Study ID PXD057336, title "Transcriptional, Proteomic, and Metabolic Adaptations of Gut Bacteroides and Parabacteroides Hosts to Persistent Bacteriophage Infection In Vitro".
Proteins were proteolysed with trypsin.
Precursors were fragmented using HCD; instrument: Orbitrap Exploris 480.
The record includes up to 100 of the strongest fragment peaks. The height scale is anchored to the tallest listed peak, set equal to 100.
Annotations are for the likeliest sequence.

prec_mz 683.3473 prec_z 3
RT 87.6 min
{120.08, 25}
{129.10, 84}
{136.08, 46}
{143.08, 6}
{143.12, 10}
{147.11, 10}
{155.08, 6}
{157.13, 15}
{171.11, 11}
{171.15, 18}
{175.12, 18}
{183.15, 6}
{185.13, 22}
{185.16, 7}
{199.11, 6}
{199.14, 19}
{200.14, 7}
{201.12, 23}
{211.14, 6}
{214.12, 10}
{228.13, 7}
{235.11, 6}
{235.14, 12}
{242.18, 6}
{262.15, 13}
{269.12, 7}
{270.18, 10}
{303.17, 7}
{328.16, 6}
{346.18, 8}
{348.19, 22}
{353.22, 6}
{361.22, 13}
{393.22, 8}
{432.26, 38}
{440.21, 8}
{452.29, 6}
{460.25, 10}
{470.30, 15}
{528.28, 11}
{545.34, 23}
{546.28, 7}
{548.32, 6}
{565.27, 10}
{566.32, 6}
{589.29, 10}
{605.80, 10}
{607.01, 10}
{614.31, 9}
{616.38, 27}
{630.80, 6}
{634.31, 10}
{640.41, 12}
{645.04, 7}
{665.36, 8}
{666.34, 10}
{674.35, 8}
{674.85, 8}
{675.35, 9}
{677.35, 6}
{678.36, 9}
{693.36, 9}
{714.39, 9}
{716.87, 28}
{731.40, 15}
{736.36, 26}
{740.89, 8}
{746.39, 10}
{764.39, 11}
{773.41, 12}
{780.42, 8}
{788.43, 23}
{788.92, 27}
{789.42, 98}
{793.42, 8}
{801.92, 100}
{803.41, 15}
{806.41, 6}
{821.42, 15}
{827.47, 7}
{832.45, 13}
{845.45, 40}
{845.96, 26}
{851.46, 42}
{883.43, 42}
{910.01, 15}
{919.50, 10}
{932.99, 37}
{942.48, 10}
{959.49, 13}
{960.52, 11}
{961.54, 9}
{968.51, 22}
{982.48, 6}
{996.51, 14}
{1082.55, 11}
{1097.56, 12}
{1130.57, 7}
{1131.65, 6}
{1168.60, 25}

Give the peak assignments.
120.08: imm. F, 171.11: a2, 175.12: y1, 199.11: b2, 262.15: y2, 328.16: b3-H2O, 346.18: b3, 348.19: internal FTV, 361.22: y3, 432.26: y4, 528.28: b5-H2O, 545.34: y5, 605.80: y13-NH3 2+, 614.31: y13 2+, 616.38: y6, 634.31: y14-NH3 2+, 675.35: b6-H2O, 677.35: parent-H2O 3+, 693.36: b6, 731.40: y7, 746.39: b7-H2O, 764.39: b7, 788.43: y8, 803.41: b8-H2O, 821.42: b8, 845.45: y9, 942.48: y10-NH3, 959.49: y10, 1130.57: y12

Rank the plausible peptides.
TPFTVFAGPGNNGGDALAVSR
Confidence in the match: very high, 99%
Probable co-eluting peptide: VVATLFFEPSTR, charge 2, m/z 683.88; its peaks: 199.14: b2, 270.18: b3, 460.25: y4, 589.29: y5, 736.36: y6, 883.43: y7, 996.51: y8, 1097.56: y9, 1168.60: y10